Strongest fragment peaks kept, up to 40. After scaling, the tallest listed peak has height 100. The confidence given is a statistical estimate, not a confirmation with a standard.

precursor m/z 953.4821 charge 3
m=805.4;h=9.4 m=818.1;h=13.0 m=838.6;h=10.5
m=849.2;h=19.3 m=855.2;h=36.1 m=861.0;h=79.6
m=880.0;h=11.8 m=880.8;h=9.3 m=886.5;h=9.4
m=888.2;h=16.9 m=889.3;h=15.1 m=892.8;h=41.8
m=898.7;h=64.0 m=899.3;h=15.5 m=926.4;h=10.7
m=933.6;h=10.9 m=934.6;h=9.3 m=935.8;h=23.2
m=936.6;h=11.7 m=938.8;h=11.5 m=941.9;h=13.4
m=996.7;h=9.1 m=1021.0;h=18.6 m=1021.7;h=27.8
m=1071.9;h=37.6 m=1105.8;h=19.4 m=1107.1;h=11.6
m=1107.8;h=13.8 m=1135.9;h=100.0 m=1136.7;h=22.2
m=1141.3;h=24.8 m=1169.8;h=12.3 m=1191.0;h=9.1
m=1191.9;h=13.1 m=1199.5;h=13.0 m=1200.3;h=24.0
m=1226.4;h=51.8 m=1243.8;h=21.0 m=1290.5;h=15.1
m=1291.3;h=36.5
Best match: SDGNSQGATPAAIEKAVQEAQRAGIEIF
ID confidence: probable
Chemical formula: C121H196N36O44; Precursor mass error: +1.3 ppm; Intensity explained: 46%; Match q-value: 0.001; From protein: Collagen alpha-1(VI) chain (COL6A1, P12109); Location: 943-970; Taxon: Homo sapiens
Explained peaks:
m=805.4;h=9.4[y7] m=818.1;h=13.0[?] m=838.6;h=10.5[?]
m=849.2;h=19.3[?] m=855.2;h=36.1[?] m=861.0;h=79.6[b26+++]
m=880.0;h=11.8[?] m=880.8;h=9.3[?] m=886.5;h=9.4[?]
m=888.2;h=16.9[?] m=889.3;h=15.1[?] m=892.8;h=41.8[?]
m=898.7;h=64.0[b27+++] m=899.3;h=15.5[?] m=926.4;h=10.7[?]
m=933.6;h=10.9[y8] m=934.6;h=9.3[?] m=935.8;h=23.2[?]
m=936.6;h=11.7[?] m=938.8;h=11.5[?] m=941.9;h=13.4[?]
m=996.7;h=9.1[?] m=1021.0;h=18.6[y19++] m=1021.7;h=27.8[?]
m=1071.9;h=37.6[y20++] m=1105.8;h=19.4[b22++] m=1107.1;h=11.6[?]
m=1107.8;h=13.8[?] m=1135.9;h=100.0[y22++] m=1136.7;h=22.2[?]
m=1141.3;h=24.8[b23++] m=1169.8;h=12.3[b24++] m=1191.0;h=9.1[?]
m=1191.9;h=13.1[?] m=1199.5;h=13.0[?] m=1200.3;h=24.0[?]
m=1226.4;h=51.8[b25++] m=1243.8;h=21.0[?] m=1290.5;h=15.1[?]
m=1291.3;h=36.5[?]

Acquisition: The material is from Homo sapiens. The sample: method: Orbitrap Fusion Lumos, chymotrypsin digest, CID. Cleavage enzyme: chymotrypsin. Note that fragmentation was by CID. Fragments were measured at unit resolution, so match them within 0.5 m/z.